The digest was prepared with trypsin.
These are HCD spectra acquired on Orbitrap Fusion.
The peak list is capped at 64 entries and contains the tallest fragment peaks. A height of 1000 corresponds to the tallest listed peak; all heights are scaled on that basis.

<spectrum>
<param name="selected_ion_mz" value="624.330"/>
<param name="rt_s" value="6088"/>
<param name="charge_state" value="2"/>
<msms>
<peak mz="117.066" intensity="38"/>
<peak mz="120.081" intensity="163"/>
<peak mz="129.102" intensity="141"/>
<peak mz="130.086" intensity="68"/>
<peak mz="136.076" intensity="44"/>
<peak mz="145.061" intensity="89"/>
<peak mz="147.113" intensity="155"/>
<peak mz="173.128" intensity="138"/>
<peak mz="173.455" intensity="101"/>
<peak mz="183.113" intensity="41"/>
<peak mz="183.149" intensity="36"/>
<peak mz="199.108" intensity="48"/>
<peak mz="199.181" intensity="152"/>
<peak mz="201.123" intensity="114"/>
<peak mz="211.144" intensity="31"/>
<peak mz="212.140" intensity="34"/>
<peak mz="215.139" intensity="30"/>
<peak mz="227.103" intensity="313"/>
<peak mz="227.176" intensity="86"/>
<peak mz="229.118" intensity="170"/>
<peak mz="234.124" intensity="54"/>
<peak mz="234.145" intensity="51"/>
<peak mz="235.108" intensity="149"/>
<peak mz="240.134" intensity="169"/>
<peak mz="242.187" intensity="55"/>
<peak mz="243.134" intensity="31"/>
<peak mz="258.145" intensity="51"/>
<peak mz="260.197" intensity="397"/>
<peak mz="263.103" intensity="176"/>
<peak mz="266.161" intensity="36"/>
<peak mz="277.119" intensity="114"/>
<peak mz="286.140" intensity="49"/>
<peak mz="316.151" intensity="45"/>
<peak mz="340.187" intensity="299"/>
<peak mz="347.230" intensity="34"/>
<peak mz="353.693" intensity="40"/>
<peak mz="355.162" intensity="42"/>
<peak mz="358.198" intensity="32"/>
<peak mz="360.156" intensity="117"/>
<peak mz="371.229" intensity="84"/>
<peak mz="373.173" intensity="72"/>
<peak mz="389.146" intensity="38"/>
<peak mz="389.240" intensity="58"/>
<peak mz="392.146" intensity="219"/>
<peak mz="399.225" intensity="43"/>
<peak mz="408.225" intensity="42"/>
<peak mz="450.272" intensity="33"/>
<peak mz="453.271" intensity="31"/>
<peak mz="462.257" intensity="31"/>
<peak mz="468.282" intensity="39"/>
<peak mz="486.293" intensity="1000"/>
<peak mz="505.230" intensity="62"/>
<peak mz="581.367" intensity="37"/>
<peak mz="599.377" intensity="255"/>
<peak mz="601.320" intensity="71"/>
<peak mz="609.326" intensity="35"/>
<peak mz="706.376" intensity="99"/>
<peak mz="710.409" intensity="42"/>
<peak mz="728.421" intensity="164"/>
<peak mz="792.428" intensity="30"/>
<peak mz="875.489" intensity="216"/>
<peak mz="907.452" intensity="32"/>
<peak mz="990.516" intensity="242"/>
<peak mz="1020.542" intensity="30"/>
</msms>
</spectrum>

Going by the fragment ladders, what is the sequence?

The precursor sits at m/z 624.330 with charge 2+, so the neutral mass is 1246.645 Da.

y ions: C-terminus first, starting mass water plus a proton (19.018):
y1 147.113: +128.095 = K
y2 260.197: +113.084 = L/I
y3 389.240: +129.043 = E
y4 486.293: +97.053 = P
y5 599.377: +113.084 = L/I
y6 728.421: +129.044 = E
y7 875.489: +147.068 = F
y8 990.516: +115.027 = D
Step from the last y ion to MH+: 257.14 = a gap that may be E + K, or R + T (this step gives no order)

b ladder as read from the N-terminus, with a proton (1.007) as the base:
b2 145.061: +144.054 = a gap that may be G + S (this step gives no order)
b3 258.145: +113.084 = L/I
b4 373.173: +115.028 = D

Together the steps give <144.054>LDFELPELK, with each open stretch written as its mass. Each L may be isoleucine.

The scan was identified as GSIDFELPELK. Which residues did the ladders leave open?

144.054 Da is GS, whose residues add up to 144.053.
Peptide mass: 1246.645 Da (calculated).

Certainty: very strong
Assigned peaks: a2 = 117.066, imm F = 120.081, y1-H2O = 129.102, y1-NH3 = 130.086, b2 = 145.061, y1 = 147.113, SI-CO internal = 173.128, SI-H2O internal = 183.113, LP-CO internal = 183.149, PE-CO internal = 199.108, SI internal = 201.123, LP internal = 211.144, EL-CO internal = 215.139, PE internal = 227.103, ID internal = 229.118, DF-CO internal = 235.108, b3-H2O = 240.134, y2-H2O = 242.187, EL internal = 243.134, b3 = 258.145, y2 = 260.197, DF internal = 263.103, FE internal = 277.119, SID internal = 316.151, ELP internal = 340.187, b4-H2O = 355.162, y3-H2O = 371.229, b4 = 373.173, y3 = 389.240, DFE internal = 392.146, LPEL internal = 453.271, y4-H2O = 468.282, y4 = 486.293, IDFE internal = 505.230, y5-H2O = 581.367, y5 = 599.377, y6-H2O = 710.409, y6 = 728.421, y7 = 875.489, y8 = 990.516
Probable co-eluting peptide: NFEDHYIDMPFDLSK, charge 3, m/z 624.28; its peaks: y2 = 234.145, y3 = 347.230, y4 = 462.257, y5 = 609.326, y6 = 706.376